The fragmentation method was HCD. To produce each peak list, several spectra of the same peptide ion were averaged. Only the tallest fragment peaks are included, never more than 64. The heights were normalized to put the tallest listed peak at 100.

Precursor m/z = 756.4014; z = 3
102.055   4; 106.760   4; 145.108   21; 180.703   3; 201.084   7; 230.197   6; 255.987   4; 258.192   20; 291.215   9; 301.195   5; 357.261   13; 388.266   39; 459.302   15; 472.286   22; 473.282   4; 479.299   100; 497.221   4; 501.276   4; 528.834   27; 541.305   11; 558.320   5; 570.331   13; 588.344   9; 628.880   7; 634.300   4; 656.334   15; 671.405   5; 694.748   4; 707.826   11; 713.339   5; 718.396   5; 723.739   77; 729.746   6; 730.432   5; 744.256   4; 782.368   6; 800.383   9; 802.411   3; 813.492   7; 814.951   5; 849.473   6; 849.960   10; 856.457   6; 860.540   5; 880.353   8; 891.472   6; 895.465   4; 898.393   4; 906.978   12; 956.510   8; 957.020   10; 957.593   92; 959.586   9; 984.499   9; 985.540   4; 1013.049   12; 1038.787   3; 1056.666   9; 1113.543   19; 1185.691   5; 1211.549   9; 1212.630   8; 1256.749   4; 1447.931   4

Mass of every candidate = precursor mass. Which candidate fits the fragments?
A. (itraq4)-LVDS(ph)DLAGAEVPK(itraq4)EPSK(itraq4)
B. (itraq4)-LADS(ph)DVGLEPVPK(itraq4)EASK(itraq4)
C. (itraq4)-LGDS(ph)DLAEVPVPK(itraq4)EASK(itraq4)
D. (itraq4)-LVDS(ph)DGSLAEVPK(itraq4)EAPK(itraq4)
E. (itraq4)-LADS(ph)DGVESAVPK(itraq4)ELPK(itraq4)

Which one? D, (itraq4)-LVDS(ph)DGSLAEVPK(itraq4)EAPK(itraq4).

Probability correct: 99%
Assigned peaks:
291.215  y1
388.266  y2
459.302  y3
588.344  y4
860.540  y5
957.593  y6
479.299  y6^2+
1056.666  y7
528.834  y7^2+
1185.691  y8
1256.749  y9
628.880  y9^2+
814.951  y13^2+
258.192  b1
357.261  b2
472.286  b3
570.331  y4-H2O
849.473  y14-H3PO4^2+
906.978  y15-H3PO4^2+
956.510  y16-H3PO4^2+
541.305  b4-H3PO4
656.334  b5-H3PO4
800.383  b7-H3PO4
880.353  b7-H2O
984.499  b9-H3PO4
1113.543  b10-H3PO4
1212.630  b11-H3PO4
891.472  b15-H3PO4^2+
230.197  a1
723.739  precursor-H3PO4^3+
201.084  internal AE
473.282  internal K(itraq4)EA
102.055  immonium E
145.108  tag ion
849.960  y14-H3PO4^2+ isotope
957.020  y16-H3PO4^2+ isotope